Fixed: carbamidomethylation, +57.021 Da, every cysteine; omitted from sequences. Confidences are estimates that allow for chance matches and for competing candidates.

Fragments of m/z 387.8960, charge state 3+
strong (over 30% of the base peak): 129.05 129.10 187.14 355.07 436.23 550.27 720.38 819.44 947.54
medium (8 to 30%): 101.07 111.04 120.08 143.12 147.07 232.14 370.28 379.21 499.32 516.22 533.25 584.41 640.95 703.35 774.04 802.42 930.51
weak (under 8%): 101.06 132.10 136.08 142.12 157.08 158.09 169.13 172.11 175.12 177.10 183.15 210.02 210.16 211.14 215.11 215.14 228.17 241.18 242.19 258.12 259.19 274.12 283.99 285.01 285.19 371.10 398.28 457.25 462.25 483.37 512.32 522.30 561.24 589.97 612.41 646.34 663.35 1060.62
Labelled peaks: 175.12 -> y1 | 232.14 -> y2 | 379.21 -> y3 | 436.23 -> y4 | 550.27 -> y5 | 663.35 -> y6 | 720.38 -> y7 | 819.44 -> y8 | 947.54 -> y9 | 1060.62 -> y10 | 215.14 -> b2 | 499.32 -> b5 | 612.41 -> b6 | 158.09 -> y1-NH3 | 215.11 -> y2-NH3 | 533.25 -> y5-NH3 | 703.35 -> y7-NH3 | 802.42 -> y8-NH3 | 930.51 -> y9-NH3 | 522.30 -> y10-NH3++ | 187.14 -> a2 | 584.41 -> a6 | 228.17 -> KV internal | 242.19 -> IK internal | 285.19 -> KVG internal | 398.28 -> IKVG internal | 120.08 -> F immonium
Candidates:
1) TIKVGINGFGR | 99%
Formula: C52H88N16O14
Calculated monoisotopic mass: 1160.6666 Da
Explained intensity: 61%
Cleavages seen: 10 of 10
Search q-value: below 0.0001
From protein: Glyceraldehyde-3-phosphate dehydrogenase A (gapA, P0A9B4)
Organism: Escherichia coli
Measured neutral mass: 1160.666 Da
Residues the ladder does not order: none

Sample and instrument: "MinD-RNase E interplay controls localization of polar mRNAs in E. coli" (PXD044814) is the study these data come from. The material is from Escherichia coli. The sample: strain: chi1488 (minicell-producing); material: minicells (cell poles); extract: anti-GFP pull-down of MS2-GFP-bound RNA, on-bead tryptic digest. The peptides result from digestion with trypsin. Data were collected on Q Exactive Plus. The software merged each recognised isotope cluster into one peak at charge 1.